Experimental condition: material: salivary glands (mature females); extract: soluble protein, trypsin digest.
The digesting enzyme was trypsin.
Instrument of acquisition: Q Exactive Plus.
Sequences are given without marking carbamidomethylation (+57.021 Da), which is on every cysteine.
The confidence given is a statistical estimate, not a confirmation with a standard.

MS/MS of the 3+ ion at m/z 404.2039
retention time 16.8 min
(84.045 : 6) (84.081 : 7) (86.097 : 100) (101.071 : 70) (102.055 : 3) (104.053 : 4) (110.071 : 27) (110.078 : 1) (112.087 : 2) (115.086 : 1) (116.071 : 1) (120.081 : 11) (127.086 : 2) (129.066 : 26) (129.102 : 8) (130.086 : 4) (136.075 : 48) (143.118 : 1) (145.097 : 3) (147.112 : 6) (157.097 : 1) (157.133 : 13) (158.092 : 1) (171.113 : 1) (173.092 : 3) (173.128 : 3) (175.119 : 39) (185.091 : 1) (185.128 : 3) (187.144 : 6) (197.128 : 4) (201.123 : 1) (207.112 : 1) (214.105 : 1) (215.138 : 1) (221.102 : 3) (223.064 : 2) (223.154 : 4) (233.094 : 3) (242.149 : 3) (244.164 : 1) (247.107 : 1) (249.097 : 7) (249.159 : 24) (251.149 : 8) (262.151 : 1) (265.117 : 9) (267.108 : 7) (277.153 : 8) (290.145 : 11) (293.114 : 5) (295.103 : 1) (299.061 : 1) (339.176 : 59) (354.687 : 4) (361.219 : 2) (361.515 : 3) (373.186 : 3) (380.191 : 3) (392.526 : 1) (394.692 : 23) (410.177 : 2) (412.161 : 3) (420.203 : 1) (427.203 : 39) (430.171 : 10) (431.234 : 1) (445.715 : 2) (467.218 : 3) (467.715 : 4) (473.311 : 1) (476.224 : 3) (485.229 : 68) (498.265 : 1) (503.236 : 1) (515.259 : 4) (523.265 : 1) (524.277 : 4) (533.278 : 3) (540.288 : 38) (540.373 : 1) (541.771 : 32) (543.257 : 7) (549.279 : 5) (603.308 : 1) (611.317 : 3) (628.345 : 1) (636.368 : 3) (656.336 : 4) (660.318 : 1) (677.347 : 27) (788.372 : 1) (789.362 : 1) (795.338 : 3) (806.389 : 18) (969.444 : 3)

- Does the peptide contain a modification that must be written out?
  No, none.

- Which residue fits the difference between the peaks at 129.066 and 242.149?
  The peaks are 113.083 apart, matching leucine or isoleucine (L/I) with residue mass 113.084.

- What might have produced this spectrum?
  GALYEHLHDR
Confidence: high

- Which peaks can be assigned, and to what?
  m/z 175.119: y(1) +R
m/z 290.145: y(2) +D
m/z 427.203: y(3) +H
m/z 214.105: y(3)(2+)
m/z 540.288: y(4) +L
m/z 677.347: y(5) +H
m/z 339.176: y(5)(2+)
m/z 806.389: y(6) +E
m/z 969.444: y(7) +Y
m/z 485.229: y(7)(2+)
m/z 541.771: y(8)(2+) +L
m/z 361.515: y(8)(3+)
m/z 129.066: b(2) +GA
m/z 242.149: b(3) +L
m/z 158.092: y(1)-NH3
m/z 410.177: y(3)-NH3
m/z 523.265: y(4)-NH3
m/z 660.318: y(5)-NH3
m/z 788.372: y(6)-H2O
m/z 789.362: y(6)-NH3
m/z 394.692: y(6)-H2O(2+)
m/z 476.224: y(7)-H2O(2+)
m/z 101.071: a(2)
m/z 157.133: int. AL-CO
m/z 185.128: int. AL
m/z 223.154: int. HL-CO
m/z 249.097: int. EH-H2O
m/z 249.159: int. LY-CO
m/z 251.149: int. HL
m/z 265.117: int. YE-CO
m/z 267.108: int. EH
m/z 277.153: int. LY
m/z 293.114: int. YE
m/z 380.191: int. EHL
m/z 412.161: int. YEH-H2O
m/z 430.171: int. YEH
m/z 503.236: int. HLHD
m/z 543.257: int. LYEH
m/z 84.045: immonium E-H2O
m/z 86.097: immonium L/I
m/z 102.055: immonium E
m/z 110.071: immonium H
m/z 112.087: immonium R-NH3
m/z 136.075: immonium Y